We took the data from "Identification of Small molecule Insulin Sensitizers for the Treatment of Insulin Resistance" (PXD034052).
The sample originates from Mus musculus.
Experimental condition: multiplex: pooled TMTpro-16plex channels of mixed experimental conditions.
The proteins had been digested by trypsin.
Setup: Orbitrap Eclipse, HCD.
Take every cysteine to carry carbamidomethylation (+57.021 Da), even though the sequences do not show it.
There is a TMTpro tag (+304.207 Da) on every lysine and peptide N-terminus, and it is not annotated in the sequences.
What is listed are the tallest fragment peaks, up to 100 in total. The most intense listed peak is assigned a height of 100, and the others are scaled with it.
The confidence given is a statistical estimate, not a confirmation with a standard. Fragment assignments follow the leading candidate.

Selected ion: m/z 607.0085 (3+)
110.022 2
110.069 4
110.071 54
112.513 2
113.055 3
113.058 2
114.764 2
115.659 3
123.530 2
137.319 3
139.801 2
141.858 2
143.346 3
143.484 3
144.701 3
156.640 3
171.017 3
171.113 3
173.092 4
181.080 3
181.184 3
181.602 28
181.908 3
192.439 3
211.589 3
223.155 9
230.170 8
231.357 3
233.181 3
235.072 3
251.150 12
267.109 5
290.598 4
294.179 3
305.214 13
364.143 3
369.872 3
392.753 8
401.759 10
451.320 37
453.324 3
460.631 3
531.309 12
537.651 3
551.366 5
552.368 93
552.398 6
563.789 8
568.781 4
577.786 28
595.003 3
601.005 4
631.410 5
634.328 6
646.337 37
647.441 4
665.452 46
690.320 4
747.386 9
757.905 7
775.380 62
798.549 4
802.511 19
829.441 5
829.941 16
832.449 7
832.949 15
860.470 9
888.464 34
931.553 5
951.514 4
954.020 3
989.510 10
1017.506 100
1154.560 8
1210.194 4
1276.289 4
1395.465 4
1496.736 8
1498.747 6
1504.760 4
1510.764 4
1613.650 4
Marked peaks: y1 = 451.320, y2 = 552.368, y3 = 665.452, y4 = 802.511, y4 2+ = 401.759, y5 = 931.553, b2 = 531.309, b3 = 646.337, b4 = 775.380, b5 = 888.464, b6 = 1017.506, b7 = 1154.560, b7 2+ = 577.786, b8 2+ = 634.328, y3-H2O = 647.441, y4-H2O 2+ = 392.753, b7-H2O 2+ = 568.781, a4 = 747.386, a5 = 860.470, a6 = 989.510, parent-H2O 3+ = 601.005, int(HL-CO) = 223.155, int(HL) = 251.150, int(EH) = 267.109, imm(H) = 110.071, intact tag = 305.214
Best candidate: PEDELEHLTK - very high, 99%
Monoisotopic mass: 1818.0020 Da
Bonds covered: 8 of 9
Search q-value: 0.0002
Protein match: Lipoma-preferred partner homolog (Lpp, Q8BFW7)